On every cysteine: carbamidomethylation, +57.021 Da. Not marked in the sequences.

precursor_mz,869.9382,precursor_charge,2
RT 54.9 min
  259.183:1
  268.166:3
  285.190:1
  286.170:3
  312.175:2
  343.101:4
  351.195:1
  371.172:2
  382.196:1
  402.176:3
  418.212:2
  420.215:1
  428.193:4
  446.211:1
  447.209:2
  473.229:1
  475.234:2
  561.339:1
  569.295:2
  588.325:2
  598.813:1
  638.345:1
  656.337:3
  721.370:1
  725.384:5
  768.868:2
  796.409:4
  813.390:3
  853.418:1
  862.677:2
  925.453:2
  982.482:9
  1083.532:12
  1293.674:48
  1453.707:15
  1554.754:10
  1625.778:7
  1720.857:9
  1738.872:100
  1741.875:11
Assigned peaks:
| m/z | ion |
|---|---|
| 268.166 | b3-H2O |
| 312.175 | y2 |
| 371.172 | CPI internal |
| 418.212 | a4 |
| 428.193 | b4-H2O |
| 446.211 | b4 |
| 475.234 | y3 |
| 569.295 | PITGEA internal |
| 588.325 | y4 |
| 598.813 | y10^2 |
| 638.345 | b6-H2O |
| 656.337 | b6 |
| 725.384 | y5 |
| 768.868 | y13-H2O^2 |
| 796.409 | y6 |
| 813.390 | y14^2 |
| 925.453 | y7 |
| 982.482 | y8 |
| 1083.532 | y9 |
| 1293.674 | y11 |
| 1453.707 | y12 |
| 1554.754 | y13 |
| 1625.778 | y14 |
| 1738.872 | p |
What it could be:
1) IATCPITGEAHLYHR	very strong, 99%
Modified residues: only the fixed ones
Molecular formula: C76H119N23O22S
Theoretical neutral mass: 1737.8621 Da
Precursor error: -0.1 ppm
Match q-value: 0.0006
Organism: Flavobacterium johnsoniae
Precursor neutral mass: 1737.862 Da

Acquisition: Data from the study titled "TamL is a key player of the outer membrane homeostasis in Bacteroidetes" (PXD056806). The sample was obtained from Flavobacterium johnsoniae. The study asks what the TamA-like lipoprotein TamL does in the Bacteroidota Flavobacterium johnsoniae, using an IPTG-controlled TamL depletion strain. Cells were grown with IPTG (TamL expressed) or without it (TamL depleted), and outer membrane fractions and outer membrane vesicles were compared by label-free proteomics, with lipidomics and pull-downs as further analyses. Conditions of this sample: medium: CYE medium. Peptides were produced with trypsin as the protease. The instrument used was timsTOF Pro.